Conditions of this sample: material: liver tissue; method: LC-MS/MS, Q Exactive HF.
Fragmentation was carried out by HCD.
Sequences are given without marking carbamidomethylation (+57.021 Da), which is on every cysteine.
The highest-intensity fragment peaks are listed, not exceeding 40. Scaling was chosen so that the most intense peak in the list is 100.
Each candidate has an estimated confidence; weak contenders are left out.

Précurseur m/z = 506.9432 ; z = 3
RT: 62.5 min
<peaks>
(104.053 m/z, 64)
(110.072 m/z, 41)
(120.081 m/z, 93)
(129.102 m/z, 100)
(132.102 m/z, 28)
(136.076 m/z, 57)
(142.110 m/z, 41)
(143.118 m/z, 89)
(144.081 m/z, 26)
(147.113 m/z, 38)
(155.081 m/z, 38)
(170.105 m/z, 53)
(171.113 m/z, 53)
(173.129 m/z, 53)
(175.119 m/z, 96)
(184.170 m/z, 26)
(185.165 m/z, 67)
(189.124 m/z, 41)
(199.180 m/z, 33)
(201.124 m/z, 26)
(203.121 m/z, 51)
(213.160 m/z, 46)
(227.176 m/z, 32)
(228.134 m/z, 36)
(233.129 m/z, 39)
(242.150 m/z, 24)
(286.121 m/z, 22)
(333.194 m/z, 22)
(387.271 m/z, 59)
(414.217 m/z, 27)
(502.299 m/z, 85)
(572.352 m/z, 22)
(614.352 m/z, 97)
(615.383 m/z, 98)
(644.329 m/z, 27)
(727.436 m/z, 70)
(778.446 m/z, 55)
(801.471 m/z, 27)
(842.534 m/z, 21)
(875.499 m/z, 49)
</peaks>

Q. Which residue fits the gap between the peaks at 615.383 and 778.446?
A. The peaks are 163.063 apart, matching tyrosine (Y) with residue mass 163.063.

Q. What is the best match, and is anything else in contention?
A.
1. MVKPGMPYLDIVR [99%]

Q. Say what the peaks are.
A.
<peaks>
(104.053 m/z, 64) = imm. M
(110.072 m/z, 41) = ?
(120.081 m/z, 93) = ?
(129.102 m/z, 100) = ?
(132.102 m/z, 28) = ?
(136.076 m/z, 57) = imm. Y
(142.110 m/z, 41) = ?
(143.118 m/z, 89) = ?
(144.081 m/z, 26) = ?
(147.113 m/z, 38) = ?
(155.081 m/z, 38) = ?
(170.105 m/z, 53) = ?
(171.113 m/z, 53) = ?
(173.129 m/z, 53) = ?
(175.119 m/z, 96) = y1
(184.170 m/z, 26) = ?
(185.165 m/z, 67) = ?
(189.124 m/z, 41) = ?
(199.180 m/z, 33) = ?
(201.124 m/z, 26) = ?
(203.121 m/z, 51) = a2
(213.160 m/z, 46) = ?
(227.176 m/z, 32) = ?
(228.134 m/z, 36) = ?
(233.129 m/z, 39) = ?
(242.150 m/z, 24) = ?
(286.121 m/z, 22) = internal PGM
(333.194 m/z, 22) = ?
(387.271 m/z, 59) = y3
(414.217 m/z, 27) = internal KPGM
(502.299 m/z, 85) = y4
(572.352 m/z, 22) = ?
(614.352 m/z, 97) = ?
(615.383 m/z, 98) = y5
(644.329 m/z, 27) = b6
(727.436 m/z, 70) = ?
(778.446 m/z, 55) = y6
(801.471 m/z, 27) = ?
(842.534 m/z, 21) = ?
(875.499 m/z, 49) = y7
</peaks>

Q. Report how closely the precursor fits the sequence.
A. Calculation gives m/z 506.9439, hence an error of -1.4 ppm.

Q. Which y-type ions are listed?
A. y1, y3, y4, y5, y6 and y7.